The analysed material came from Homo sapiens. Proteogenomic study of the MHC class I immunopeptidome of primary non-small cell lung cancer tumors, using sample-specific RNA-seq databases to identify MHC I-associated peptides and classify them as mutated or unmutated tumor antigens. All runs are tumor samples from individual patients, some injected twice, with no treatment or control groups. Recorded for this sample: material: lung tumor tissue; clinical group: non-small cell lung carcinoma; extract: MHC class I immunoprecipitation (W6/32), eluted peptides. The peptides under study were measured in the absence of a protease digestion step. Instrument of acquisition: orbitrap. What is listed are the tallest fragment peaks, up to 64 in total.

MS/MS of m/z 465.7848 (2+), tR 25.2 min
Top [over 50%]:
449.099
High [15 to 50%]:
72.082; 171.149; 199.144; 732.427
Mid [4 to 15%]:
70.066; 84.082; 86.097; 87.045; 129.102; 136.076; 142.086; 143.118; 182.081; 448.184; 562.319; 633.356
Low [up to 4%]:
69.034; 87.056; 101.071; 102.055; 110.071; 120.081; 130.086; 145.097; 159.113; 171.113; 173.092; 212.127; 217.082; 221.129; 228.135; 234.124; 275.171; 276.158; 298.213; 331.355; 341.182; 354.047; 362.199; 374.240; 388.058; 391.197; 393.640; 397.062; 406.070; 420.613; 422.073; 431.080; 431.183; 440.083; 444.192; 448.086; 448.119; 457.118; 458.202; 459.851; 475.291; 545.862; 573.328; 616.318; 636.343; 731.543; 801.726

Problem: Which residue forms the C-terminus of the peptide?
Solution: K = lysine.

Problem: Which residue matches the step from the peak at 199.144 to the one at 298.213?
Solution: The observed gap, 99.069, agrees with the residue mass of valine (V), 99.068.

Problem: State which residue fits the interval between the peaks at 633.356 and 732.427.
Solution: Delta = 99.071; match: valine (V) (residue mass 99.068).

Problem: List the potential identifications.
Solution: VVVASTVQK 0.99

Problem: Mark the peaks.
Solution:
275.17	y2
374.24	y3
475.29	y4
562.32	y5
633.36	y6
732.43	y7
199.14	b2
298.21	b3
129.10	y1-H2O
130.09	y1-NH3
171.15	a2
72.08	immonium V
84.08	immonium K-NH3
101.07	immonium Q

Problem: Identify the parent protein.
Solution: Lysine-specific demethylase 5B (KDM5B, Q9UGL1), residues 645 to 653.

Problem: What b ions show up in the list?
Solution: b2 and b3.

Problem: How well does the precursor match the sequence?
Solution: A theoretical m/z of 465.7846 puts the error at +0.5 ppm.

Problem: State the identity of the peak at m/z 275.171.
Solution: The m/z 275.171 peak is y2, meaning the last 2 residues (QK), charge 1+.